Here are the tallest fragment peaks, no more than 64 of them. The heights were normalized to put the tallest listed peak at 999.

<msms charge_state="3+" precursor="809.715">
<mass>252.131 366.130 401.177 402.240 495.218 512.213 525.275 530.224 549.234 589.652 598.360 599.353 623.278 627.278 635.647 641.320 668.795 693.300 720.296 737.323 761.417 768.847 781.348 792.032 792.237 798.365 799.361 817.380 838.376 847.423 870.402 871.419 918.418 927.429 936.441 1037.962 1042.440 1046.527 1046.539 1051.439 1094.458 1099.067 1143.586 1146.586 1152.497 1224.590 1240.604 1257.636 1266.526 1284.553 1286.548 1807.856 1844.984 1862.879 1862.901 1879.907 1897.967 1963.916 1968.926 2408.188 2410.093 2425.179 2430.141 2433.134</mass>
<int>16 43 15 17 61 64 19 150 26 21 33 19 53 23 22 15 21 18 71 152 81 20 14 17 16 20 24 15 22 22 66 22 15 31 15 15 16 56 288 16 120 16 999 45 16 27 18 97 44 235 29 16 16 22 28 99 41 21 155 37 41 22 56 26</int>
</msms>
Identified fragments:
402.24 y4
598.36 y6 +PV
761.42 y7 +Y
1046.54 y10 +PGM
1143.59 y11 +P
1257.64 y12 +N
1879.91 y19
799.36 b8
870.40 b9 +A
927.43 b10 +G
1042.44 b11 +N(deam)
1284.55 b13 +QN
1240.60 y12-NH3
1862.88 y19-NH3
1963.92 y20-NH3
530.22 b5-H2O
627.28 b6-H2O
781.35 b8-H2O
1152.50 b12-H2O
1266.53 b13-H2O
495.22 int(PPGAGN(deam))
Candidate: EPGYTPPGAGN(deam)QNPPGMYPVTGPK (likely, 80%) or EPGYTPPGAGNQ(deam)NPPGMYPVTGPK (unlikely, 5%)
Localization is not certain.
From protein: Lipoma-preferred partner (LPP, Q93052)
Position in protein: 329-352
Species: Homo sapiens
Precursor neutral mass: 2426.123 Da

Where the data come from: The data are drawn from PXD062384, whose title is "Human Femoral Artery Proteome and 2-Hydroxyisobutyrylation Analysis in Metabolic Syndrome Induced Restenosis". The specimen is from Homo sapiens. The digestion used trypsin. The peptides were measured on timsTOF Pro. Processing: isotope clusters collapsed and converted to charge 1; other peaks left as measured.